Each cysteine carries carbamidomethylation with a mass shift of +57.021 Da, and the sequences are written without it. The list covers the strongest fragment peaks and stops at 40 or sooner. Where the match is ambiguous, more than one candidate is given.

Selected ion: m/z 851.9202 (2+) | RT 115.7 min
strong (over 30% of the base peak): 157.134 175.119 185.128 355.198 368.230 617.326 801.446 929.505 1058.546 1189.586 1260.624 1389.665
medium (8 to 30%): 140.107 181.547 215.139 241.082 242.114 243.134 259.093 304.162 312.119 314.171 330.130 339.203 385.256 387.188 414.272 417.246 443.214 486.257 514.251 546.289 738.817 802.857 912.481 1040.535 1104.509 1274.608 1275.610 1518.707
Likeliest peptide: ALEEAMEQK(+56.03)AELER
Chance of being right: 90%
Modifications: propionylation on K9 | Precursor error: +0.9 ppm | Bond coverage: 12 of 13 | Source protein: Myosin-9 (MYH9, P35579) | Residues the ladder does not order: A1-L2
Peak identities: 157.134 -> a2, 175.119 -> y1, 185.128 -> b2, 215.139 -> int. LE-CO, 241.082 -> int. EE-H2O, 243.134 -> int. LE, 259.093 -> int. EE, 304.162 -> y2, 312.119 -> int. EEA-H2O, 314.171 -> b3, 330.130 -> int. EEA, 417.246 -> y3, 443.214 -> b4, 486.257 -> a5, 514.251 -> b5, 546.289 -> y4, 617.326 -> y5, 801.446 -> y6, 912.481 -> y7-NH3, 929.505 -> y7, 1040.535 -> y8-H2O, 1058.546 -> y8, 1189.586 -> y9, 1260.624 -> y10, 1389.665 -> y11, 1518.707 -> y12

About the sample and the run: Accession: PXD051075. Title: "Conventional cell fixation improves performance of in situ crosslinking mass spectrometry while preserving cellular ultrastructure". Species listed for the study: Escherichia coli and Homo sapiens. Sample conditions: strain: A549; material: cells; treatment: no fixation; dose: 1 mM labeling reagent; time: 30 min labeling; medium: Ham's F-12K with 10% FBS. Proteins were proteolysed with trypsin. Spectra were acquired by HCD fragmentation; the instrument was Orbitrap Eclipse.